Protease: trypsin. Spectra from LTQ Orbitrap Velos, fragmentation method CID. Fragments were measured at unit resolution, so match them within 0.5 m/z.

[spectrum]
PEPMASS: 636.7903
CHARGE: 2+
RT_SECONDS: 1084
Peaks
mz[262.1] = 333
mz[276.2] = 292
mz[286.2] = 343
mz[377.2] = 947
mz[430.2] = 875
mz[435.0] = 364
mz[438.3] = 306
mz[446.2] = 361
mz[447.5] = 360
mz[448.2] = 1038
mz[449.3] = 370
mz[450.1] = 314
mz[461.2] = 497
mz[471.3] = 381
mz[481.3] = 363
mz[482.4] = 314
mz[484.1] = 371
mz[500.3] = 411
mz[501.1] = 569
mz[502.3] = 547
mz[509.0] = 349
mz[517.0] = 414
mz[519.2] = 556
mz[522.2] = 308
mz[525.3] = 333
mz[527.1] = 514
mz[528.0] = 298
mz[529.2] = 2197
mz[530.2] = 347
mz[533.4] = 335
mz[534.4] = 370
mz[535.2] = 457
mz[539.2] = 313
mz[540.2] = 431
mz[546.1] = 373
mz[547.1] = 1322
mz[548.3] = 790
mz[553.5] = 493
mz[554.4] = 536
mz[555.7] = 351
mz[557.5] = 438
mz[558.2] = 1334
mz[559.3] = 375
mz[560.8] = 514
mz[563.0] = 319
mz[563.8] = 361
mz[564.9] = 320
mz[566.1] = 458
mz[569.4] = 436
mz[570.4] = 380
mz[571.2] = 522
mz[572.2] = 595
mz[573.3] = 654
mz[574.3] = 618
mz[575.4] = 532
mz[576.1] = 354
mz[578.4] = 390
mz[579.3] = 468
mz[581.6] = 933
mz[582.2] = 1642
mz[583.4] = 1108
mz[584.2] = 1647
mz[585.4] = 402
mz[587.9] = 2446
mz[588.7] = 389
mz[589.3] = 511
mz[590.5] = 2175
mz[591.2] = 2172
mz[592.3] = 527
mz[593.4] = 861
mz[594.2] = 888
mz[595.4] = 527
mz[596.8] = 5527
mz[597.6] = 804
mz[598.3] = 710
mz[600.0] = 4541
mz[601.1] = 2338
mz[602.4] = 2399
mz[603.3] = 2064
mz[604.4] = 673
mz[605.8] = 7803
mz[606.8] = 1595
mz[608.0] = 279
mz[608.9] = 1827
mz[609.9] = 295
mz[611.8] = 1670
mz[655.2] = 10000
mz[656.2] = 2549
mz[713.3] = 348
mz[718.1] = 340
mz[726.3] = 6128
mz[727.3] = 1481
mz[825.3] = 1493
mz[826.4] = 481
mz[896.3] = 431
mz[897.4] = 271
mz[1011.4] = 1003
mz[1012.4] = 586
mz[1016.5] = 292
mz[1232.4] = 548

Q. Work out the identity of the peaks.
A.
mz,ion
262.1,b2
377.2,b3
430.2,b4-H2O
448.2,b4
449.3,b4 M+1
461.2,y4
519.2,a5
529.2,b5-H2O
530.2,b5-H2O M+1
540.2,y5-H2O
547.1,b5
558.2,y5
559.3,y5 M+1
655.2,y6
656.2,y6 M+1
726.3,y7
727.3,y7 M+1
825.3,y8
826.4,y8 M+1
896.3,y9
897.4,y9 M+1
1011.4,y10
1012.4,y10 M+1

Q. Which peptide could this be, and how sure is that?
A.
  TC[Carbamidomethyl]DAVAPPPGC[Carbamidomethyl]K (prob. 99%)

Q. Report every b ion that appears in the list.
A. b2, b3, b4 and b5.